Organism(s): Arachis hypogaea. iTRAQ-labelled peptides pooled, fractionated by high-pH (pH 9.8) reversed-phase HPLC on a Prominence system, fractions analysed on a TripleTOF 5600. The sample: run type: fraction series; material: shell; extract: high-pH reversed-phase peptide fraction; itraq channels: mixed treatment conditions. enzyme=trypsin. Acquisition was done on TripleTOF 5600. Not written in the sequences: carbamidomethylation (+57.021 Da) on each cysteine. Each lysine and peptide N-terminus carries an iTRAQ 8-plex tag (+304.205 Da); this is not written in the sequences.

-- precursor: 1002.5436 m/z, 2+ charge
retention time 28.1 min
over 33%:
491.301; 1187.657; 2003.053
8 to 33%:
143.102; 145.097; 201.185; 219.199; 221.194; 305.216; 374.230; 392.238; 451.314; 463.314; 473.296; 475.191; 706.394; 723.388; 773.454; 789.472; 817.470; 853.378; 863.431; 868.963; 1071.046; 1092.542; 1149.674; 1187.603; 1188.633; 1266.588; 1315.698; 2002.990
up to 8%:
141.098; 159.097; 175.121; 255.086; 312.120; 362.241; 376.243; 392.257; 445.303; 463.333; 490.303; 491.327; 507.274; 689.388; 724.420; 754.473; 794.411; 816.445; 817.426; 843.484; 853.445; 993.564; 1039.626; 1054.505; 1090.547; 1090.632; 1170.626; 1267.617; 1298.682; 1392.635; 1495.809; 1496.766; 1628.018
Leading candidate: SVPTQPPSLSPSFLSR
Confidence: 99%
PTMs: only the fixed ones | Formula: C83[13C]7H146N23[15N]O27 | Calculated monoisotopic mass: 2003.0994 Da | Precursor mass error: -13.4 ppm | Backbone bonds with an ion: 8 of 15 | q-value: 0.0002 | Protein: MBD domain-containing protein (Ahy_B05g078970, A0A444Z8P1) | Residues: 1084-1099 | Species: Arachis hypogaea | Precursor neutral mass: 2003.073 Da | Order not shown by the fragments: P3-T4, S8-S10, P11-S15
Interpreted peaks: 491.301 is b2, 1187.657 is y11, 817.470 is b5, 392.238 is b1, 473.296 is b2-H2O, 789.472 is a5, 706.394 is y6, 463.314 is a2, 305.216 is cleaved tag, 1315.698 is y12, 993.564 is y9, 1090.547 is y10, 175.121 is y1, 1170.626 is y11-NH3, 1496.766 is y14-NH3, 1495.809 is y14-H2O, 1298.682 is b10, 689.388 is b4